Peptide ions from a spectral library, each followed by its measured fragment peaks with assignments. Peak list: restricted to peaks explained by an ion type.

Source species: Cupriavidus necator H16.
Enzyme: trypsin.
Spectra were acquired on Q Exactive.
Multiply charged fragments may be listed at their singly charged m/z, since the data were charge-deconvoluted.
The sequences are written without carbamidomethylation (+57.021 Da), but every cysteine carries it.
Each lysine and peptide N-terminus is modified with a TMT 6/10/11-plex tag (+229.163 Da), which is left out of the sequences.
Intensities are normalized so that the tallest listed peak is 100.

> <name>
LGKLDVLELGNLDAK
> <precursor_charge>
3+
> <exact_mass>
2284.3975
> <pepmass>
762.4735
Peak m/z|I|label
230.172|100|cleaved tag
376.278|39|y1
447.315|33|y2
562.342|17|y3
675.426|6|y4
789.468|5|y5
846.489|19|y6
959.576|7|y7
985.649|92|b5
1084.718|26|b6
1169.808|7|a7
1197.803|25|b7
1300.770|5|y10
1326.844|53|b8
1439.928|12|b9
1496.950|11|b10
1610.992|12|b11
1839.101|7|b13
Probability: 99%

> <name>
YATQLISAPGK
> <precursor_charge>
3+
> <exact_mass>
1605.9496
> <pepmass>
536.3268
Peak m/z|I|label
101.072|7|imm(Q)
136.077|2|imm(Y)
183.114|5|internal IS-18
201.124|2|internal IS
230.171|27|cleaved tag
365.241|2|a1
376.277|17|y1
393.235|7|b1
433.299|26|y2
436.278|2|a2
464.272|12|b2
530.352|100|y3
547.310|22|b3-18
565.320|15|b3
601.389|7|y4
665.384|8|a4
675.368|19|b4-18
688.421|16|y5
693.379|68|b4
778.468|5|a5
789.435|1|b5-17
806.463|33|b5
988.568|4|b7-18
1006.581|3|b7
Probability: 90%

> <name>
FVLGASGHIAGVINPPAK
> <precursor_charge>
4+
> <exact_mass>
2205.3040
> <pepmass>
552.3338
Peak m/z|I|label
110.072|53|imm(H)
120.082|9|imm(F)
141.103|3|internal PA-28
169.098|2|internal PA
228.136|3|internal IN
230.171|23|cleaved tag
376.278|34|y1
377.241|5|b1
447.315|24|y2
476.309|5|b2
544.368|80|y3
589.394|4|b3
641.422|56|y4
646.414|5|b4
717.452|5|b5
786.474|2|b6-18
804.484|7|b6
843.495|5|b7-18
861.505|36|b7
970.571|50|a8
998.566|100|b8
1083.656|7|a9
1111.649|23|b9
1182.688|23|b10
1239.709|49|b11
1310.783|12|a12
1338.777|13|b12
1451.863|2|b13
Probability: 99%

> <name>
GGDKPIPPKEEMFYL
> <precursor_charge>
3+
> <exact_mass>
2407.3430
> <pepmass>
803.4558
Peak m/z|I|label
102.056|8|imm(E)
104.054|6|imm(M)
120.082|29|imm(F)
136.077|40|imm(Y)
230.172|93|cleaved tag
295.167|6|y2
459.242|50|b3
568.404|7|internal KPI
816.503|32|b4
913.556|24|b5
918.553|5|b11^2
941.501|6|internal PPKEEM
998.644|100|a6
1026.639|97|b6
1285.673|13|y8
1382.726|48|y9
1578.006|5|b9
1707.051|8|b10
1808.092|14|a11
1836.088|35|b11
1939.134|15|a12
1950.129|14|y12
1967.128|43|b12
2086.205|33|a13
2114.198|47|b13
2277.260|23|b14
Probability: 99%